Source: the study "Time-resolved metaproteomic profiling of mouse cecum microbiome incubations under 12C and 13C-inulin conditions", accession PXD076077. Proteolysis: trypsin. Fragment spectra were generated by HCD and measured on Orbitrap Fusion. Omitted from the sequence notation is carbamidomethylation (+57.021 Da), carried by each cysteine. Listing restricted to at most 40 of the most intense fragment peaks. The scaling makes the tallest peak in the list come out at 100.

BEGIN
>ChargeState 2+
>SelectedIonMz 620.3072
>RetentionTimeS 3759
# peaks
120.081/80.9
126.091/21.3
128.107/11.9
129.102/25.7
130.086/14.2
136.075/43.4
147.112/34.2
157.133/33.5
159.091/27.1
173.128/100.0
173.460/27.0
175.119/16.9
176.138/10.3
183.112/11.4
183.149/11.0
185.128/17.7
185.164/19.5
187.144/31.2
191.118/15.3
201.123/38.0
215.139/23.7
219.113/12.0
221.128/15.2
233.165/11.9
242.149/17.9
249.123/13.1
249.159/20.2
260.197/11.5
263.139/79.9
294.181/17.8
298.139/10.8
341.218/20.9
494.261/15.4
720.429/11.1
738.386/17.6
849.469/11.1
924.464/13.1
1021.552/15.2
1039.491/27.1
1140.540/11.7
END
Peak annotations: 173.128 = a2 | 120.081 = imm(F) | 201.123 = b2 | 147.112 = y1 | 157.133 = internal IA-CO | 159.091 = imm(W) | 1039.491 = y8 | 129.102 = y1-H2O | 294.181 = y2 | 185.128 = internal IA | 738.386 = y6 | 494.261 = y4 | 130.086 = y1-NH3 | 924.464 = y7 | 1140.540 = y9 | 183.112 = b2-H2O | 298.139 = b3-H2O
Interpretation: VTDWMIAEFK (0.99)
PTMs: none; Chemical formula: C58H86N12O16S; Monoisotopic mass: 1238.6005 Da; Precursor mass error: -0.6 ppm; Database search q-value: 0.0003; Observed mass: 1238.600 Da